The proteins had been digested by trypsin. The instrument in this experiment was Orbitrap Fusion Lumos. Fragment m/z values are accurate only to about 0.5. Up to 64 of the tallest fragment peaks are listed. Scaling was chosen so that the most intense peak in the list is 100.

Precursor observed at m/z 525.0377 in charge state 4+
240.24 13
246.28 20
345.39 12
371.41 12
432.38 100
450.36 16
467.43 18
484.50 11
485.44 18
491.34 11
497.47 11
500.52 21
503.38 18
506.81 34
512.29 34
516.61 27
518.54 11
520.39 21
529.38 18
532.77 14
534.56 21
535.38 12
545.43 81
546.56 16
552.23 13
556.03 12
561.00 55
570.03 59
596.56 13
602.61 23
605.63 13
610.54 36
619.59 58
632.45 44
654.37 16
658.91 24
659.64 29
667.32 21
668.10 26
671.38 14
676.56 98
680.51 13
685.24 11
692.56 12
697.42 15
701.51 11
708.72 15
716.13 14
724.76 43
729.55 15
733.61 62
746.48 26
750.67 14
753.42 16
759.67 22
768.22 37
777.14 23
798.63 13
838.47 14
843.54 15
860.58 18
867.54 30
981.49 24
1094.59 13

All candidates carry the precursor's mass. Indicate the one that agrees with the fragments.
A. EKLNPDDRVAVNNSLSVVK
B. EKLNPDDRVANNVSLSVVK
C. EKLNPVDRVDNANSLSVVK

Answer: A

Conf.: confident
Explained peaks: 240.24 is b2-H2O | 246.28 is y2 | 345.39 is y3 | 371.41 is b3 | 432.38 is y4 | 485.44 is b4 | 534.56 is b9^2 | 545.43 is y5 | 546.56 is y5 13C | 561.00 is b10-H2O^2 | 570.03 is b10^2 | 610.54 is b11-H2O^2 | 619.59 is b11^2 | 632.45 is y6 | 676.56 is b12^2 | 697.42 is b6 | 733.61 is b13^2 | 746.48 is y7 | 768.22 is b14-H2O^2 | 777.14 is b14^2 | 843.54 is y8-NH3 | 860.58 is y8